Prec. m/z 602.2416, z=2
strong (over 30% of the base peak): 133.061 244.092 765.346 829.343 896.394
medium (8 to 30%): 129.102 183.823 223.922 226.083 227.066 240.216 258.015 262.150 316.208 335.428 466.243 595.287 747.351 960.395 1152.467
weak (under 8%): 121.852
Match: DQMSM(ox)EGFSR
Probability correct: 0.98
Elemental formula: C47H74N14O19S2
Calculated monoisotopic mass: 1202.4696 Da
Precursor mass error: -0.8 ppm
Backbone bonds with an ion: 5 of 9
Order not fixed by the main ion series: D1-Q2, S4-M5, G7-F8, S9-R10
Fragment ions:
ion	m/z
b2-H2O	226.083
b2-NH3	227.066
b2	244.092
y2	262.150
y4	466.243
y5	595.287
y7	829.343
y8-CH4SO	896.394
y8	960.395

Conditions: The protease used was trypsin. Spectra from Orbitrap Fusion Lumos.